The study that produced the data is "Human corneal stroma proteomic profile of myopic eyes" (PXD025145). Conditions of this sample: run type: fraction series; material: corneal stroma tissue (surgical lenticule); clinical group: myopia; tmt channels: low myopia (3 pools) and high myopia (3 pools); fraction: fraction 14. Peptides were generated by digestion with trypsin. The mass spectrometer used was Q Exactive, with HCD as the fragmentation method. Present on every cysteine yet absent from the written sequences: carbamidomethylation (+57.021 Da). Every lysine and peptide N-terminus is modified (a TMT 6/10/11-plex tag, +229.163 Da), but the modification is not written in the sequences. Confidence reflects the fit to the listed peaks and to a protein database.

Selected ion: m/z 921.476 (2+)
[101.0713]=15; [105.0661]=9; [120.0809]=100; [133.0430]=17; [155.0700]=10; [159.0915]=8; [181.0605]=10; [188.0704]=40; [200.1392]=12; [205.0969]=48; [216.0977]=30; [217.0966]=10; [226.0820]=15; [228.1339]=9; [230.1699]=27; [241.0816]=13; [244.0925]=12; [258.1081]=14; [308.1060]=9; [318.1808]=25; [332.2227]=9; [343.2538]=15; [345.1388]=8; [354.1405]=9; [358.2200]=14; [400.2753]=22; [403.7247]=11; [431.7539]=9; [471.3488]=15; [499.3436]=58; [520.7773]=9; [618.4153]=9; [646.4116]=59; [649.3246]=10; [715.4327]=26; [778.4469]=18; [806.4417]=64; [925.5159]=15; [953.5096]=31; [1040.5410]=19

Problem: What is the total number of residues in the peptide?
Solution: Its length is 13 residues.

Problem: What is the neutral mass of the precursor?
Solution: Result 1840.937 Da; calc: (m/z − 1.00728) × 2.

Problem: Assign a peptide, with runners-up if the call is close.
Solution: LGVFCFSQENIIW (prob. 99%)

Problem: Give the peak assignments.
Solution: 101.0713 is Imm-Q | 120.0809 is Imm-F | 133.0430 is Imm-C(cam) | 159.0915 is Imm-W | 200.1392 is NI-28 internal | 205.0969 is y1 | 216.0977 is SQ internal | 226.0820 is EN-18 internal | 228.1339 is NI internal | 230.1699 is cleaved tag | 244.0925 is EN internal | 258.1081 is QE internal | 308.1060 is FC internal | 318.1808 is y2 | 343.2538 is b1 | 345.1388 is SQE internal | 400.2753 is b2 | 471.3488 is a3 | 499.3436 is b3 | 618.4153 is a4 | 646.4116 is b4 | 778.4469 is a5 | 806.4417 is b5 | 925.5159 is a6 | 953.5096 is b6 | 1040.5410 is b7

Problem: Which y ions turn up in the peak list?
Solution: y1 and y2.

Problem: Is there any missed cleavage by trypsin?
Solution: Missed sites: 0.

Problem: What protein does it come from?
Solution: Cartilage oligomeric matrix protein (COMP, P49747), residues 722 to 734 (other genes whose proteins hold it: 2).